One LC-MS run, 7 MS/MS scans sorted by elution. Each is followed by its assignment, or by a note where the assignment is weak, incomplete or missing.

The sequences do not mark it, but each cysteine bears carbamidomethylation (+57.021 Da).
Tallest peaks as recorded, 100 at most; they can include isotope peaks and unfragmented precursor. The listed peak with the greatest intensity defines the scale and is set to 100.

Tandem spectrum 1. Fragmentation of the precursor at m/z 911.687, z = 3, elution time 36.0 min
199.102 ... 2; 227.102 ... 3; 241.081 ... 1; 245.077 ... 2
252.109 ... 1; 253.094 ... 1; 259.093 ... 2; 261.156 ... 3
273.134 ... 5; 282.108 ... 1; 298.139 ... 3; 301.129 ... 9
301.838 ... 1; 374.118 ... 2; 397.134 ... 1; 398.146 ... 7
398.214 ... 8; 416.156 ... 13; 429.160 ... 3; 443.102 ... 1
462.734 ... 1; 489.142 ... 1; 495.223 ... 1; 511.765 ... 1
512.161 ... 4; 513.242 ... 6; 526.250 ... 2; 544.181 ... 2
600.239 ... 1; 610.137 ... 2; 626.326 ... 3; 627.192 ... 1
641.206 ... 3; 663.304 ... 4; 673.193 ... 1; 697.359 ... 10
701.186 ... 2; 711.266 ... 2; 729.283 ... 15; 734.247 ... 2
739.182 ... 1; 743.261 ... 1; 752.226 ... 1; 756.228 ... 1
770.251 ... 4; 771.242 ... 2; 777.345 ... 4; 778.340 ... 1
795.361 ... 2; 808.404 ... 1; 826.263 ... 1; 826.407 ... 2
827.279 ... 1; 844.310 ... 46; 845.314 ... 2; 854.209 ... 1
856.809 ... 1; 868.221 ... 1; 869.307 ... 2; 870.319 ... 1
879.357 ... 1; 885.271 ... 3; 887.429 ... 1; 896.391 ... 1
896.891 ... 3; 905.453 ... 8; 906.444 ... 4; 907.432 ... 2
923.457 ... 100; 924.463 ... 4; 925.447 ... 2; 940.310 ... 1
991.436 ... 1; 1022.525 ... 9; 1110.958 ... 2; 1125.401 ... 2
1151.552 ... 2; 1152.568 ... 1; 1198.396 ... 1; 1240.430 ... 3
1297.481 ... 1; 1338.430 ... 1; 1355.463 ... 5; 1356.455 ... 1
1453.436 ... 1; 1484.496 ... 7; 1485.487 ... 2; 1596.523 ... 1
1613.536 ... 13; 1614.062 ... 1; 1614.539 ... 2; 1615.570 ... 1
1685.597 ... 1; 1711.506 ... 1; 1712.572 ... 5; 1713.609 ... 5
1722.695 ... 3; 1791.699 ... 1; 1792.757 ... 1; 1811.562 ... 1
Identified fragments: 261.156 (y2); 398.214 (y3); 513.242 (y4); 626.326 (y5); 697.359 (y6); 826.407 (y7); 923.457 (y8); 1022.525 (y9); 511.765 (y9^2); 301.129 (b2); 416.156 (b3); 600.239 (b5); 729.283 (b6); 844.310 (b7); 1453.436 (b12); 905.453 (y8-18); 896.391 (y16-98^2); 398.146 (b3-18); 711.266 (b6-18); 1125.401 (b10-98); 1240.430 (b11-98); 1355.463 (b12-98); 1484.496 (b13-98); 1613.536 (b14-98); 856.809 (b15-98^2); 273.134 (a2); 227.102 (internal-PE); 241.081 (internal-EE-18); 245.077 (internal-ED); 252.109 (internal-HN); 253.094 (internal-DH); 259.093 (internal-EE); 298.139 (internal-PEA); 374.118 (internal-DEE); 429.160 (internal-DPSE); 489.142 (internal-DDEE); 526.250 (internal-PEAID); 610.137 (internal-PS[+79.9663]DDD); 663.304 (internal-PEAIDH); 739.182 (internal-PS[+79.9663]DDDE); 845.314 (b7 M+1); 924.463 (y8 M+1); 1356.455 (b12-98 M+1); 1485.487 (b13-98 M+1); 1614.539 (b14-98 M+1)
Candidate peptides:
- HYDPSEDPS[+79.9663]DDDEEVPEAIDHNK, probability 0.95
Modified residues: phosphorylation on S9
Intensity explained: 78%
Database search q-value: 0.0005
Protein's organism: Sordaria macrospora

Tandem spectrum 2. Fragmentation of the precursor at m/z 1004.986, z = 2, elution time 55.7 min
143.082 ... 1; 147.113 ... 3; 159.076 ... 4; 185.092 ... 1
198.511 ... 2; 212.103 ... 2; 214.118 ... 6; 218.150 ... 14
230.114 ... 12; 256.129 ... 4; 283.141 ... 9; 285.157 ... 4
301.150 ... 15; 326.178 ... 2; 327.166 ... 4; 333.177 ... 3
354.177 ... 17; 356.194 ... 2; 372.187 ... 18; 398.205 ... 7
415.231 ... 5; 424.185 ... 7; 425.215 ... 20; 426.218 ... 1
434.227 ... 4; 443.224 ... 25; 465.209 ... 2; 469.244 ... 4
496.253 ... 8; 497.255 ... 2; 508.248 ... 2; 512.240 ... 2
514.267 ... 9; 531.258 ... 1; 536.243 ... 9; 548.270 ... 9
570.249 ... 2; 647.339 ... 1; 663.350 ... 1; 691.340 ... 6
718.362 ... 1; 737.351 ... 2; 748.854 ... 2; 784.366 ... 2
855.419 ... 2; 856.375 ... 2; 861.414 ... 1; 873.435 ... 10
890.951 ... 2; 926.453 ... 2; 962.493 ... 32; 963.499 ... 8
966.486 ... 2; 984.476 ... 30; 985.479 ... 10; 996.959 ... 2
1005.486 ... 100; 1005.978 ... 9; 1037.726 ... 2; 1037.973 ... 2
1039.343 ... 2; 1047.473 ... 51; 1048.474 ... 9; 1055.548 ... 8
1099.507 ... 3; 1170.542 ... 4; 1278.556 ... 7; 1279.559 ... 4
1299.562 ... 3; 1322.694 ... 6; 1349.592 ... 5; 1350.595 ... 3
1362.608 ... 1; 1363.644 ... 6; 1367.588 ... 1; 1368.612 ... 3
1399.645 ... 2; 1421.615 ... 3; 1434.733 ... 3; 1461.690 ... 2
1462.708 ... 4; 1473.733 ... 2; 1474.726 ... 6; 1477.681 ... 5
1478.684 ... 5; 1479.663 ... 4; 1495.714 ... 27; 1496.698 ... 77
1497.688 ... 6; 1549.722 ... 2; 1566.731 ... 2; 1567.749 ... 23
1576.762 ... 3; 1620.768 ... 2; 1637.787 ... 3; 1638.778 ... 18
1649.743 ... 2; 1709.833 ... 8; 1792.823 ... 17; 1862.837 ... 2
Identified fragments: 147.113 (y1); 218.150 (y2); 333.177 (y3); 434.227 (y4); 548.270 (y5); 647.339 (y6); 718.362 (y7); 962.493 (y9); 1099.507 (y10); 1170.542 (y11); 1299.562 (y12); 1495.714 (y14); 1566.731 (y15); 1637.787 (y16); 159.076 (b2); 230.114 (b3); 301.150 (b4); 372.187 (b5); 443.224 (b6); 514.267 (b7); 1047.473 (b12); 1362.608 (b15); 1461.690 (b16); 1862.837 (b20); 1477.681 (y14-18); 1478.684 (y14-17); 1549.722 (y15-17); 1620.768 (y16-17); 212.103 (b3-18); 283.141 (b4-18); 354.177 (b5-18); 425.215 (b6-18); 496.253 (b7-18); 415.231 (a6); 143.082 (internal-AA); 214.118 (internal-VN); 285.157 (internal-AVN); 426.218 (b6-18 M+1); 497.255 (b7-18 M+1); 963.499 (y9 M+1); 1048.474 (b12 M+1)
Candidate peptides:
- SAAAAAAPVEADPFAVNTDAK with a sodium ion in place of a proton (+21.982 Da) (unlocalised), probability 0.90
Protein's organism: Sordaria macrospora

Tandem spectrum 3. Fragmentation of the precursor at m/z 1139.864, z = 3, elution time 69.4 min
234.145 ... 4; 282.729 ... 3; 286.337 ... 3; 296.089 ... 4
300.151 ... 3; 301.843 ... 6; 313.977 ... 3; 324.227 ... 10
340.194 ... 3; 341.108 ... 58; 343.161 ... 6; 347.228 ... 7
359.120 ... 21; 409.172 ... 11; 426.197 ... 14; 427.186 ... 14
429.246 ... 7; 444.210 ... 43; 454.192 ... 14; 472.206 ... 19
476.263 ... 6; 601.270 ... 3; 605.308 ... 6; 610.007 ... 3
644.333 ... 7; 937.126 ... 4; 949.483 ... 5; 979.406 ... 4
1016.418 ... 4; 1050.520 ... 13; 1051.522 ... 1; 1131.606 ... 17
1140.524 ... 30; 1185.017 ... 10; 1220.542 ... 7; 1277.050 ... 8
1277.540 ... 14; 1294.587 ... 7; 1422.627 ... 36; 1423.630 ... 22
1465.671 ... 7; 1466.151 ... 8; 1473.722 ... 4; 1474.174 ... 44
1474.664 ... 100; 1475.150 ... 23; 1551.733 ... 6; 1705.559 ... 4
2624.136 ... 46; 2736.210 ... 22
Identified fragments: 234.145 (y2); 347.228 (y3); 476.263 (y4); 605.308 (y5); 949.483 (y9); 1050.520 (y10); 1422.627 (y13); 2736.210 (y25); 1473.722 (y27^2); 359.120 (b3); 472.206 (b4); 1551.733 (b14); 341.108 (b3-18); 454.192 (b4-18); 444.210 (a4); 324.227 (internal-IPI); 343.161 (internal-NN[+0.9840]I); 1051.522 (y10 M+1); 1423.630 (y13 M+1)
Candidate peptides:
- ENN[+0.9840]IPIIANAGWQENSDKPCDTGSSIEELSK, probability 0.45
- EN[+0.9840]NIPIIANAGWQENSDKPCDTGSSIEELSK, probability 0.40
The peaks do not settle the modification site.
Protein's organism: Sordaria macrospora

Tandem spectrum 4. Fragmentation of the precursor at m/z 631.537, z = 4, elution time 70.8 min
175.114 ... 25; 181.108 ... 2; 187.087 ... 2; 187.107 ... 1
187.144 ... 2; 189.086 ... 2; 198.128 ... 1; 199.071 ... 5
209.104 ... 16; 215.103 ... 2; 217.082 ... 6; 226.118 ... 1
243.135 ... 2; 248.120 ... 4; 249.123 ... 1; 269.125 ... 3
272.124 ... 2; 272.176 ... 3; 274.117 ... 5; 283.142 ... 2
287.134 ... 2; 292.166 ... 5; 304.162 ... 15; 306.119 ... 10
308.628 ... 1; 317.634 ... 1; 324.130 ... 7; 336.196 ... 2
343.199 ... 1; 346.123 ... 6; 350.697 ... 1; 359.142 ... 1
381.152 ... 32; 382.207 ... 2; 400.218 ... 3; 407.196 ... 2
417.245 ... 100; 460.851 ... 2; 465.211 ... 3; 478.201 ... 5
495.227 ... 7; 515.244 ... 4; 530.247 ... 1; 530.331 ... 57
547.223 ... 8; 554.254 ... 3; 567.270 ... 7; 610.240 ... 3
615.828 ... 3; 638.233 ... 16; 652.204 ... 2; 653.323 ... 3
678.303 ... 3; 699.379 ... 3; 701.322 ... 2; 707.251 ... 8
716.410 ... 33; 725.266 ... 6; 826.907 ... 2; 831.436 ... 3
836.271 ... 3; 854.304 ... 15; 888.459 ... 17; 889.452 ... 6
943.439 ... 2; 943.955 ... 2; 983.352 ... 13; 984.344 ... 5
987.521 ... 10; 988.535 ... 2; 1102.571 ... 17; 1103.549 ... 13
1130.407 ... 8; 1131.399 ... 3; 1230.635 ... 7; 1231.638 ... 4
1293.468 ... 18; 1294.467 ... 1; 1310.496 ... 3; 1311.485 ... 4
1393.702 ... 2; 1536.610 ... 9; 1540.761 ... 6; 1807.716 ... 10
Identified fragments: 304.162 (y2); 417.245 (y3); 530.331 (y4); 716.410 (y5); 831.436 (y6); 888.459 (y7); 987.521 (y8); 1102.571 (y9); 1230.635 (y10); 615.828 (y10^2); 1393.702 (y11); 1540.761 (y12); 943.439 (y15^2); 209.104 (b2); 324.130 (b3); 381.152 (b4); 478.201 (b5); 638.233 (b6); 725.266 (b7); 854.304 (b8); 983.352 (b9); 1130.407 (b10); 1293.468 (b11); 1536.610 (b13); 1807.716 (b16); 287.134 (y2-17); 400.218 (y3-17); 699.379 (y5-17); 826.907 (y13-17^2); 306.119 (b3-18); 707.251 (b7-18); 181.108 (a2); 610.240 (a6); 187.107 (internal-DV-28); 189.086 (internal-SE-28); 199.071 (internal-SE-18); 215.103 (internal-DV); 217.082 (internal-SE); 243.135 (internal-LE); 272.124 (internal-DVG); 292.166 (internal-YK); 343.199 (internal-KDV); 346.123 (internal-SEE); 1231.638 (y10 M+1); 1294.467 (b11 M+1)
Candidate peptides:
- HADGPCSEEFYKDVGDWILER, probability 0.99
Modified residues: only the fixed ones
Intensity explained: 77%
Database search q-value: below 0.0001
Protein's organism: Sordaria macrospora

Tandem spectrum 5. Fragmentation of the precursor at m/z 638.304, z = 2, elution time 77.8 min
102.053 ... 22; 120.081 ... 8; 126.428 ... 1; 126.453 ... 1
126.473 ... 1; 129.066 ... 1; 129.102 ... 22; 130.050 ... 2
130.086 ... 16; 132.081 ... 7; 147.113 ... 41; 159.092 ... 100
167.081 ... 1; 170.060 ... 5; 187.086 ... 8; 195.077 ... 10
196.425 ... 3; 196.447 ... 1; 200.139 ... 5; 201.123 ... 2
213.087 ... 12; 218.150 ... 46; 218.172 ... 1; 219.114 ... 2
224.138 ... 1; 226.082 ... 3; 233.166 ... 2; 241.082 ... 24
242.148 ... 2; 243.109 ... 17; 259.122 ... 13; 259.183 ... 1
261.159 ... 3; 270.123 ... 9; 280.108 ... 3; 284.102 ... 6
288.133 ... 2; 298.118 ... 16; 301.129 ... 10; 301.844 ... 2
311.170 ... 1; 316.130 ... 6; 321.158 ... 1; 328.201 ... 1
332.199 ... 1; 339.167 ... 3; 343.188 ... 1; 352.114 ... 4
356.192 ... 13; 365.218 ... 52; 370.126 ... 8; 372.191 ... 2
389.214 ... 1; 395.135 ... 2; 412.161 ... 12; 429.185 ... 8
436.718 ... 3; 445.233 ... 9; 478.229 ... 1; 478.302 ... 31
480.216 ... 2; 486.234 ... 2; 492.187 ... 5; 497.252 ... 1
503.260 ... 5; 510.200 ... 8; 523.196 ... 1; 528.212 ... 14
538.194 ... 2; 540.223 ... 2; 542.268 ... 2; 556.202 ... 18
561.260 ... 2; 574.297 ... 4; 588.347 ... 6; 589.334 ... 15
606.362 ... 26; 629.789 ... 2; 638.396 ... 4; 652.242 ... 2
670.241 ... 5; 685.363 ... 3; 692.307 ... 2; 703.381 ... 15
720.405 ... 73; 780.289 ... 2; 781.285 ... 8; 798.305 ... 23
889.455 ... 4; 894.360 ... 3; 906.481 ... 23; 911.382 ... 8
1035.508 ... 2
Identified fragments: 147.113 (y1); 218.150 (y2); 365.218 (y3); 478.302 (y4); 606.362 (y5); 720.405 (y6); 906.481 (y7); 241.082 (b2); 370.126 (b3); 556.202 (b4); 670.241 (b5); 798.305 (b6); 911.382 (b7); 129.102 (y1-18); 130.086 (y1-17); 200.139 (y2-18); 201.123 (y2-17); 589.334 (y5-17); 703.381 (y6-17); 889.455 (y7-17); 445.233 (y7-17^2); 352.114 (b3-18); 538.194 (b4-18); 652.242 (b5-18); 780.289 (b6-18); 781.285 (b6-17); 894.360 (b7-17); 102.053 (a1); 213.087 (a2); 528.212 (a4); 629.789 (parent-17^2); 219.114 (internal-FA); 233.166 (internal-LF-28); 242.148 (internal-QL); 243.109 (internal-NQ); 261.159 (internal-LF); 288.133 (internal-EW-28); 298.118 (internal-EW-18); 301.129 (internal-WN); 316.130 (internal-EW); 332.199 (internal-LFA); 356.192 (internal-NQL); 429.185 (internal-WNQ); 503.260 (internal-NQLF); 120.081 (F immonium); 159.092 (W immonium)
Candidate peptides:
- EE[-18.0106]EWNQLFAK, probability 0.45
- E[-18.0106]EEWNQLFAK, probability 0.30
- EEE[-18.0106]WNQLFAK, probability 0.15
The peaks do not settle the modification site.
Protein's organism: Sordaria macrospora

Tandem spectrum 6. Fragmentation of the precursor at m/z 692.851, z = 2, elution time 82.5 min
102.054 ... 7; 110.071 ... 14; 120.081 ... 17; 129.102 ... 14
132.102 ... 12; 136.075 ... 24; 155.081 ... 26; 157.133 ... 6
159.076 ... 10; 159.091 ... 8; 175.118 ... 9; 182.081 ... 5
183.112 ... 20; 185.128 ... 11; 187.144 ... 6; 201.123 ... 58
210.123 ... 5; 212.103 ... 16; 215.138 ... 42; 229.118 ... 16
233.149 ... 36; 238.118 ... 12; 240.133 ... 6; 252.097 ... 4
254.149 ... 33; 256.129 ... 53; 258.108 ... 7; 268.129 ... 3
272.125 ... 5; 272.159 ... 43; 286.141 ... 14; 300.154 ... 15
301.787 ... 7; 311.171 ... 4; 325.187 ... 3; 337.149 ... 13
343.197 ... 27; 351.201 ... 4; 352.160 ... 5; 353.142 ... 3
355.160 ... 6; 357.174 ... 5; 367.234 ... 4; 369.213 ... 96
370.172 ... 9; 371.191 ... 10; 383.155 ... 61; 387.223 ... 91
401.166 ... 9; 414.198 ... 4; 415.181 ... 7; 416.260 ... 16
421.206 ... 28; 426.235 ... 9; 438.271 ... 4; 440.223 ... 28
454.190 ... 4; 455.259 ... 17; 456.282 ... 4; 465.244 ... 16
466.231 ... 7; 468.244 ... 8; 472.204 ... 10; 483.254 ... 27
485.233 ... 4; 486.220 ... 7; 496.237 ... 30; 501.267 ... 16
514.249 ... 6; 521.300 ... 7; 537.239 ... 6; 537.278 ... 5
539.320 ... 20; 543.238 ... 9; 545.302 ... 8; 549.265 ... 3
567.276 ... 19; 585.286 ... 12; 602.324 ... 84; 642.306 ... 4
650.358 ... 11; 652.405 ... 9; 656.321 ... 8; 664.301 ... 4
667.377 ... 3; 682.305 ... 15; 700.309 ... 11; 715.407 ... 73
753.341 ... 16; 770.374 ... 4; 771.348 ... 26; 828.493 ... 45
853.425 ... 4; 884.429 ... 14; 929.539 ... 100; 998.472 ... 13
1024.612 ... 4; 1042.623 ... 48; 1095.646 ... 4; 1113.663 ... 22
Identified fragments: 132.102 (y1); 233.149 (y2); 387.223 (y4); 501.267 (y5); 229.118 (b2); 286.141 (b3); 401.166 (b4); 514.249 (b5); 585.286 (b6); 700.309 (b7); 771.348 (b8); 884.429 (b9); 998.472 (b10); 215.138 (y2-18); 272.159 (y3-18); 369.213 (y4-18); 483.254 (y5-18); 667.377 (y7-18); 268.129 (b3-18); 383.155 (b4-18); 496.237 (b5-18); 567.276 (b6-18); 682.305 (b7-18); 753.341 (b8-18); 102.054 (a1); 201.123 (a2); 238.118 (internal-PGT-18); 256.129 (internal-PGT); 258.108 (internal-ADA); 272.125 (internal-VGD); 300.154 (internal-DLA); 325.187 (internal-INP); 357.174 (internal-GDLA); 370.172 (internal-NPGT); 371.191 (internal-LADA); 414.198 (internal-DAIN); 415.181 (internal-DLAD)
Candidate peptides:
- EVGDLADAINPGTL, probability 0.99
Modified residues: none
Intensity explained: 47%
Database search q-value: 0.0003
Protein's organism: Sordaria macrospora

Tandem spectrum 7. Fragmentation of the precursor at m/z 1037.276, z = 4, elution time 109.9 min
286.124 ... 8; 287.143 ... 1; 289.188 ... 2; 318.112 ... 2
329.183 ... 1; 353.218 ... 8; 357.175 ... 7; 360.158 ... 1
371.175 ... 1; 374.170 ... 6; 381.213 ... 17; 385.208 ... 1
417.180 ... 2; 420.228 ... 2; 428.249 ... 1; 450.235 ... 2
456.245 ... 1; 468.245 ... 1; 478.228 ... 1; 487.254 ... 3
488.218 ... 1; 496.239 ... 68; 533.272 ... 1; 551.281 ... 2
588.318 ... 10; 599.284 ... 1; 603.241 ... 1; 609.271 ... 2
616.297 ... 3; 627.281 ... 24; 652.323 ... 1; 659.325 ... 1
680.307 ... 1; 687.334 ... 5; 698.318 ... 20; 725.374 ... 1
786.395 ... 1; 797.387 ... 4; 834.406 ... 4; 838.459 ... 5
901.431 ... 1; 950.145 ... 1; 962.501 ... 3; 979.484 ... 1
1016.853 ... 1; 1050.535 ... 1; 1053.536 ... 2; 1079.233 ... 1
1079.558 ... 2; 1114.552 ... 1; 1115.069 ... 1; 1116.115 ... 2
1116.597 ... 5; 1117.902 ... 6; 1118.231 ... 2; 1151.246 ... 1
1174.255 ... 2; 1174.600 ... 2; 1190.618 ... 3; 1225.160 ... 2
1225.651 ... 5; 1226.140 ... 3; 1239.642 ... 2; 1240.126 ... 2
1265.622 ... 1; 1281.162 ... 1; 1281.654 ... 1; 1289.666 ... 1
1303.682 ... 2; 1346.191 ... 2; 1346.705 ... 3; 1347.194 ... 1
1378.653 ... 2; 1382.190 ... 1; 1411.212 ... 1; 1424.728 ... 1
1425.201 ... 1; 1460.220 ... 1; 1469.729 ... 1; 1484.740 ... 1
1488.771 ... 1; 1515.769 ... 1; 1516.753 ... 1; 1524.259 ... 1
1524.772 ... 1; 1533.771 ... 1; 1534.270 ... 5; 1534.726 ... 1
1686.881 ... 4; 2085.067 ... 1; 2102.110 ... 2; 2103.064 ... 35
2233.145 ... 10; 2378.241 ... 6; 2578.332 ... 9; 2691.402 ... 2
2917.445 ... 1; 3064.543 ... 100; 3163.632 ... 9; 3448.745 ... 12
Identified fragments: 289.188 (y3); 420.228 (y4); 588.318 (y6); 725.374 (y7); 838.459 (y8); 1050.535 (y10); 1303.682 (y12); 1488.771 (y14); 2103.064 (y20); 2378.241 (y22); 2578.332 (y24); 1289.666 (y24^2); 2691.402 (y25); 1346.191 (y25^2); 3064.543 (y28); 3163.632 (y29); 3448.745 (y32); 381.213 (b4); 496.239 (b5); 627.281 (b6); 698.318 (b7); 797.387 (b8); 468.245 (y9-18^2); 2085.067 (y20-18); 1281.162 (y24-17^2); 1524.259 (y28-17^2); 478.228 (b5-18); 609.271 (b6-18); 680.307 (b7-18); 353.218 (a4); 599.284 (a6); 318.112 (internal-DMA); 357.175 (internal-AVDA); 360.158 (internal-LDM); 371.175 (internal-PAMA); 374.170 (internal-PFE); 385.208 (internal-VDAV); 417.180 (internal-GLDM); 487.254 (internal-PFEL); 616.297 (internal-PFELE); 687.334 (internal-PFELEA); 1281.654 (y24-17^2 M+1); 1524.772 (y28-17^2 M+1)
Candidate peptides:
- LN[-17.0265]GLDMAVDAVPFELEAFKPFGDVVANPRPDLHPAMAAK, probability 0.35

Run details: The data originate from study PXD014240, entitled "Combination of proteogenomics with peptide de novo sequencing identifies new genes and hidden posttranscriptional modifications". The origin of the sample is Sordaria macrospora. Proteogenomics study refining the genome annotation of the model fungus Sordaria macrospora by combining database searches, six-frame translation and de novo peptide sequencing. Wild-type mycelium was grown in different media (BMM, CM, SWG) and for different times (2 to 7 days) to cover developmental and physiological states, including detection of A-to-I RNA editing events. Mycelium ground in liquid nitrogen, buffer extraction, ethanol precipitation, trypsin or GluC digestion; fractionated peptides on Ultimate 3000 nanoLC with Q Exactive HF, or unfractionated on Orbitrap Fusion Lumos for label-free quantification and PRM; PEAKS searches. Experimental condition: strain: R19027 (wild type); genotype: wild type; genome: PRJNA391581; material: mycelium; time: 7 days; medium: BMM liquid medium; method: trypsin digestion, pH 8. The digesting enzyme was trypsin.